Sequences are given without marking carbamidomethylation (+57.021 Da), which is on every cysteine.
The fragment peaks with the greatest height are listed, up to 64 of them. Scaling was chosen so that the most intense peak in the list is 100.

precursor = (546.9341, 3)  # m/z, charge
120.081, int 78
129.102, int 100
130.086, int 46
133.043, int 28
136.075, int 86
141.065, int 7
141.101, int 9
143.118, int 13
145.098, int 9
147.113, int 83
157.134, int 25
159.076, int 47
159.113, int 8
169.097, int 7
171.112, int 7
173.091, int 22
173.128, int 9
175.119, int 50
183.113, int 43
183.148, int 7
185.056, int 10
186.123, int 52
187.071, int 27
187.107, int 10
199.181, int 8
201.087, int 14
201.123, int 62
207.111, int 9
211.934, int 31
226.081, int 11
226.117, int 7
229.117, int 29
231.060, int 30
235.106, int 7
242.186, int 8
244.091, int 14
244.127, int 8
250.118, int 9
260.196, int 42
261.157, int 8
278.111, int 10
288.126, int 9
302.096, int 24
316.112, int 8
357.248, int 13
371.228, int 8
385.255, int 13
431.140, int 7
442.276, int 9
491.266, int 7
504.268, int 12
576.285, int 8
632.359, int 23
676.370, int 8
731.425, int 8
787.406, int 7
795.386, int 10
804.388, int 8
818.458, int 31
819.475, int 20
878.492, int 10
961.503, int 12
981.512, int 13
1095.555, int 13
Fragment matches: {"129.102": "y1-H2O", "130.086": "y1-NH3", "136.075": "immonium Y", "147.113": "y1", "201.123": "a2", "229.117": "b2", "242.186": "y2-H2O", "244.127": "y4-NH3^2", "260.196": "y2", "302.096": "int(DDA)", "316.112": "int(DAE)", "371.228": "y3-H2O", "431.140": "int(DDAE)", "491.266": "y8^2", "504.268": "y4", "632.359": "y5", "731.425": "y6", "818.458": "y7", "981.512": "y8", "1095.555": "y9"}
Proposed sequence: LDDAENYSVKDEIK - 0.99
PTMs: none; Calculated mass: 1637.7784 Da; Share of listed intensity explained: 45%; Bond coverage: 9 of 13; Neutral mass: 1637.780 Da; Order not fixed by the main ion series: L1-D2, D3-E5, D11-E12

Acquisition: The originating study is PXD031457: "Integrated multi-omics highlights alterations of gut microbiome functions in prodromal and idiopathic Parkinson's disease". Experimental condition: organism: human gut metagenome; material: feces. The digesting enzyme was trypsin. Mass spectrometer used: Q Exactive HF.